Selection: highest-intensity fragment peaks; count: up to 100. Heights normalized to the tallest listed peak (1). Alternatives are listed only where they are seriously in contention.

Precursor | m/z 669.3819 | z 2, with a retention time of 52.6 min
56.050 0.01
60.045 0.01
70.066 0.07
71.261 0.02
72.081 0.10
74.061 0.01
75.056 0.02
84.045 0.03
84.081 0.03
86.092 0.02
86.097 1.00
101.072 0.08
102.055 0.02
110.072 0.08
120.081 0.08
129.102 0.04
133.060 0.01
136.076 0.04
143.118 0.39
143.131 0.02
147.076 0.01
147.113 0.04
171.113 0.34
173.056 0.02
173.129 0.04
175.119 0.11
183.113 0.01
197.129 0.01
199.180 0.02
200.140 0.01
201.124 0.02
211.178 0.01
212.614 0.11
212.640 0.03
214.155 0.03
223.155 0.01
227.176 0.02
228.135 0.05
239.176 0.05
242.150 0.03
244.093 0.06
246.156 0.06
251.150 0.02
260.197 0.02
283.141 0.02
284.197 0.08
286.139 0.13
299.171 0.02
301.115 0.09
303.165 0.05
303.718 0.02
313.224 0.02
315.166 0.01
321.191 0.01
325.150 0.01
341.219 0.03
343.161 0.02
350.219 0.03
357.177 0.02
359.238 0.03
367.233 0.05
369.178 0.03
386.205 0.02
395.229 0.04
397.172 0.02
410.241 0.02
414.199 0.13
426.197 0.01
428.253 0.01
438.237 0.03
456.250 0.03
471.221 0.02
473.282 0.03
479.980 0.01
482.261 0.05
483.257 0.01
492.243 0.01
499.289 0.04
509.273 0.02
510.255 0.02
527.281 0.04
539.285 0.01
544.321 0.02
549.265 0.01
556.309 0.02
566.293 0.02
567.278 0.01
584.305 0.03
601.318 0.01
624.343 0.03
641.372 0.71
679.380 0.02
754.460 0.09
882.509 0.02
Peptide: GILGDQLPANLAR (confidence 99%)
Modifications: none
Molecular formula: C58H100N18O18
Intensity explained: 73%
Backbone bonds with an ion: 11 of 12
Source protein: ATP synthase subunit a (atpB, A0A3F3H0W0)
Location: 61-73
Taxon: Fructobacillus tropaeoli
Observed mass: 1336.749 Da
Peak annotations: 70.066 = imm(P), 84.045 = imm(Q-17), 86.097 = imm(L/I), 101.072 = imm(Q), 143.118 = a2, 171.113 = b2, 173.056 = GD internal, 175.119 = y1, 199.180 = IL-28 internal, 200.140 = NL-28 internal, 214.155 = QL-28 internal, 227.176 = IL internal, 228.135 = NL internal, 242.150 = QL internal, 244.093 = DQ internal, 246.156 = y2, 283.141 = PAN internal, 284.197 = b3, 286.139 = LGD internal, 299.171 = ANL internal, 301.115 = GDQ internal, 313.224 = a4, 321.191 = y6^2, 341.219 = b4, 357.177 = DQL internal, 359.238 = y3, 410.241 = QLPA internal, 414.199 = LGDQ internal, 428.253 = a5, 438.237 = b5-18, 456.250 = b5, 473.282 = y4, 544.321 = y5, 556.309 = a6, 566.293 = b6-18, 567.278 = b6-17, 584.305 = b6, 624.343 = y6-17, 641.372 = y6, 679.380 = b7-18, 754.460 = y7, 882.509 = y8

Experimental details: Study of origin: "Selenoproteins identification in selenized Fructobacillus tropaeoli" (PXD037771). Species sampled: Fructobacillus tropaeoli. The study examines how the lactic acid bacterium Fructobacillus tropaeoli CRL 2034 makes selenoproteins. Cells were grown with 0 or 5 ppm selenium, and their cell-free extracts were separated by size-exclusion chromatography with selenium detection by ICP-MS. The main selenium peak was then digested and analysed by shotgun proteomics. Experimental condition: strain: CRL 2034; material: cell-free extract; medium: MRSf; time: 24 h growth; extract: size-exclusion chromatography selenium peak fraction, trypsin digest. Peptides were generated by digestion with trypsin. For these measurements the instrument was Q Exactive HF and fragmentation was done by HCD.